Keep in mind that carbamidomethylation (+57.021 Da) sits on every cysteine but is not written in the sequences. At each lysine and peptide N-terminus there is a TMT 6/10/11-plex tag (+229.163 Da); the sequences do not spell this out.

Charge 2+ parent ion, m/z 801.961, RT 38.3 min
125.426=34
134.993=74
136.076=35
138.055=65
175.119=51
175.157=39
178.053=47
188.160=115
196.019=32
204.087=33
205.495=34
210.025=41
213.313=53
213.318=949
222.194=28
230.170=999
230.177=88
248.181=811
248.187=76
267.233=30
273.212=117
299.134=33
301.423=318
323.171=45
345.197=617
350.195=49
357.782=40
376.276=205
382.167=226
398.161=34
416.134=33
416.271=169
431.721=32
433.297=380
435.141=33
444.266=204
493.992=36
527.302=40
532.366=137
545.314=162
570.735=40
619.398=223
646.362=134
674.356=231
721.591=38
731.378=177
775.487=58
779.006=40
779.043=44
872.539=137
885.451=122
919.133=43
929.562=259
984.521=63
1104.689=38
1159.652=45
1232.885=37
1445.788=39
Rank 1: DVTEGPGVSVGK (0.99)
Mods: only the fixed ones; Elemental formula: C64[13C]8H121N15[15N]2O23; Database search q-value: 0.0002; Protein: Zinc finger protein 444 (Zfp444, Q3TDV8); Location: 121-132; Neutral mass: 1601.907 Da
Interpreted peaks: 230.17 cleaved tag | 345.20 b1+ | 433.30 y2+ | 929.56 y8+ | 674.36 b4+ | 619.40 y4+ | 376.28 y1+ | 444.27 b2+ | 731.38 b5+ | 416.27 a2+ | 545.31 b3+ | 532.37 y3+ | 872.54 y7+ | 646.36 a4+ | 885.45 b7+ | 984.52 b8+ | 775.49 y6+ | 1159.65 y10+ | 527.30 b3-H2O+

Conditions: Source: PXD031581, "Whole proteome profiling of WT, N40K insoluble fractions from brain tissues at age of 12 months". This one is from Mus musculus. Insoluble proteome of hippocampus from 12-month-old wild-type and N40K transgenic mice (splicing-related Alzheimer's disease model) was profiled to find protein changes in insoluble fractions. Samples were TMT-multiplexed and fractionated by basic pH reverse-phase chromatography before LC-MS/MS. Recorded for this sample: run type: fraction series; material: hippocampus; time: 12 months of age; extract: RIPA-insoluble fraction (8 M urea, 2% SDS); tmt mix: wild type and N40K transgenic; fraction: 36. Proteins were subjected to digestion with trypsin. Precursors were fragmented using HCD; instrument: Q Exactive HF.